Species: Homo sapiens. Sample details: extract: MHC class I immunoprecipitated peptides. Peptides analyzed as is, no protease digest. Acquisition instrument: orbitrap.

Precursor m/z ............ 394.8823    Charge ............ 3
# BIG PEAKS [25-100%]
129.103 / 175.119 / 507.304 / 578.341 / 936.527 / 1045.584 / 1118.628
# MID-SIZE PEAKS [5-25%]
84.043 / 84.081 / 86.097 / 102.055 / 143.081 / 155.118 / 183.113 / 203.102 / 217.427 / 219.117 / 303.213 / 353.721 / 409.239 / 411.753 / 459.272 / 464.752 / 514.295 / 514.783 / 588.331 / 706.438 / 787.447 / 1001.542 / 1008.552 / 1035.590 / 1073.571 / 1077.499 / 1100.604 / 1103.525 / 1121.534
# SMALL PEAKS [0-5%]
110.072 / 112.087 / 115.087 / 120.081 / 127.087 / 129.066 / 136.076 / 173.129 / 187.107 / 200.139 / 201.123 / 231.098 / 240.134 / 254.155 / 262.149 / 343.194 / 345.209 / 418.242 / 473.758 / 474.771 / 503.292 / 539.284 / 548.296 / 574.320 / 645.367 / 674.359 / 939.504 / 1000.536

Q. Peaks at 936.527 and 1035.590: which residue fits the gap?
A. The observed gap, 99.063, agrees with the residue mass of valine (V), 99.068.

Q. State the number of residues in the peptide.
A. The peptide is 10 residues long.

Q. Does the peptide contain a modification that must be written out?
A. Yes, the peptide bears oxidation on M1.

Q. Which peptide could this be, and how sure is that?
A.
  M[Oxidation]VTEKAGFKR | almost certain

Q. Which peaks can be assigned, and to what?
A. 175.119 y1 | 303.213 y2 | 507.304 y4 | 254.155 y4++ | 578.341 y5 | 706.438 y6 | 353.721 y6++ | 418.242 y7++ | 936.527 y8 | 1035.590 y9 | 345.209 y6-NH3++ | 409.239 y7-H2O++ | 183.113 b2-CH4SO | 219.117 a2 | 84.043 imm(E-H2O) | 84.081 imm(K-NH3) | 102.055 imm(E) | 112.087 imm(R-NH3) | 120.081 imm(F)

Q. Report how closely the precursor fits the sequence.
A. m/z (calc) = 394.8815; error = +2.0 ppm.

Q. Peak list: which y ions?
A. y1, y2, y4, y5, y6, y7, y8 and y9.

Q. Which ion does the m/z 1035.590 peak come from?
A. The ion at m/z 1035.590 is y9, corresponding to the last 9 residues (VTEKAGFKR), charge 1+.

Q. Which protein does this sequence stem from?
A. Adenylosuccinate lyase (ADSL, P30566), residues 225 to 234.